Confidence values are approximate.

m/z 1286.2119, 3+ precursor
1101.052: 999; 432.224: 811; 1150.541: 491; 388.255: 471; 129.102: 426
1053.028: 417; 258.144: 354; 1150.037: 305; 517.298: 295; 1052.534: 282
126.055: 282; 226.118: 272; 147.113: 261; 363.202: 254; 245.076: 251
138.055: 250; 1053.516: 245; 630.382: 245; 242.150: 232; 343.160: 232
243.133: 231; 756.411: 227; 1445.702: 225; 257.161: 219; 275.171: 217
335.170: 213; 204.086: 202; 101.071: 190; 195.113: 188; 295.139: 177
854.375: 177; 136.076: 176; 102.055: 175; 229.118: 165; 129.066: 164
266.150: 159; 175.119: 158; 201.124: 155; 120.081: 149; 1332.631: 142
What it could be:
1. VENM(+15.99)DIS(+79.97)DEEEGGAPPPGS(+79.97)PQVLEEDEAELELQK - 80%
2. VENMDIS(+79.97)DEEEGGAPPP(+15.99)GS(+79.97)PQVLEEDEAELELQK - 5%
From protein: U4/U6.U5 tri-snRNP-associated protein 1 (SART1, O43290); Species: Homo sapiens; Neutral mass: 3855.614 Da
What each peak is for the leading candidate: imm Q (101.07); imm E (102.06); y1-H2O (129.10); y1 (147.11); a2 (201.12); internal GAP (226.12); b2 (229.12); y2-H2O (257.16); y2-NH3 (258.14); internal APP (266.15); y2 (275.17); b3 (343.16); internal APPP (363.20); y3 (388.26); y4 (517.30); y5 (630.38); y12 (1445.70)

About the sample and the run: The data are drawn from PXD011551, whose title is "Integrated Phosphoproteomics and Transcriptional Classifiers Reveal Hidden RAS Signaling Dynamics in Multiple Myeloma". The sample is from Homo sapiens. Cells lysed in guanidine HCl, trypsin digested, desalted on C18, phosphopeptides enriched by Fe3+-IMAC; nanoLC 3.5 h gradient on C18, Q Exactive Plus, data-dependent HCD, label-free. Conditions of this sample: health: multiple myeloma; strain: AMO-1; extract: phosphopeptide enrichment (Fe3+-IMAC). Enzyme used for proteolysis: trypsin. Fragmentation was carried out by HCD, with Q Exactive Plus as the instrument.